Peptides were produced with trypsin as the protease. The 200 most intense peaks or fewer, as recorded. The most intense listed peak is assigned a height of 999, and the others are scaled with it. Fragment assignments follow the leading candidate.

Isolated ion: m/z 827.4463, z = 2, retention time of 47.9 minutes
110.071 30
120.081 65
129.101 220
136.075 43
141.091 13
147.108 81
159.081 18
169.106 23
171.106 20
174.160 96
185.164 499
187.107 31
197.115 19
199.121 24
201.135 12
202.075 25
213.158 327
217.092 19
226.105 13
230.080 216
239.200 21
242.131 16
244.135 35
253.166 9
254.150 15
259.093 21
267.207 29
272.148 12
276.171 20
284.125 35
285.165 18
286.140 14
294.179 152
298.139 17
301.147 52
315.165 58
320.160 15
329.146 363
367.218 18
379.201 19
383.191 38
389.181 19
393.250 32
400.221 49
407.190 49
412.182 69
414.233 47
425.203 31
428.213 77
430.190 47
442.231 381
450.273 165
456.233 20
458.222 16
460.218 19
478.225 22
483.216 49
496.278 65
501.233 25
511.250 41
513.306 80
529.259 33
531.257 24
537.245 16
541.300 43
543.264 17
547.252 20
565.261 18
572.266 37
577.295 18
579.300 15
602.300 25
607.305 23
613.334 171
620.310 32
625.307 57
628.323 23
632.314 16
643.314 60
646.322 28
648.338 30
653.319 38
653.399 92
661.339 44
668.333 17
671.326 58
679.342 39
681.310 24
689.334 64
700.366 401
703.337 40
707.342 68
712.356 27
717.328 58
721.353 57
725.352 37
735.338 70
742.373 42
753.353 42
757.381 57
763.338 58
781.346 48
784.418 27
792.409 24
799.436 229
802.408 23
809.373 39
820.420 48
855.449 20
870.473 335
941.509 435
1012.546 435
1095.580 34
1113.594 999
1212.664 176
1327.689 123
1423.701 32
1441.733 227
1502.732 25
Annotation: 294.179 is y2 +FK, 393.250 is y3 +V, 450.273 is y4 +G, 613.334 is y5 +Y, 700.366 is y6 +S, 799.436 is y7 +V, 870.473 is y8 +A, 941.509 is y9 +A, 1012.546 is y10 +A, 1113.594 is y11 +T, 1212.664 is y12 +V, 1327.689 is y13 +D, 1441.733 is y14 +N, 213.158 is b2 +IV, 442.231 is b4 +ND, 541.300 is b5 +V, 784.418 is b8 +TAA, 855.449 is b9 +A, 129.101 is y1-H2O, 276.171 is y2-H2O, 1095.580 is y11-H2O, 425.203 is b4-NH3, 185.164 is a2, 414.233 is a4, 513.306 is a5, 187.107 is internal VS, 315.165 is internal TAAA, 320.160 is internal YGV, 329.146 is internal VND, 407.190 is internal VSYG, 428.213 is internal VNDV, 430.190 is internal NDVT, 120.081 is immonium F, 136.075 is immonium Y
Best match: IVNDVTAAAVSYGVFK 0.99
PTMs: none; Theoretical neutral mass: 1652.8774 Da; Precursor mass error: +0.4 ppm; Matched intensity: 68%; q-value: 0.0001; Measured neutral mass: 1652.878 Da; Order not fixed by the main ion series: I1-V2, F15-K16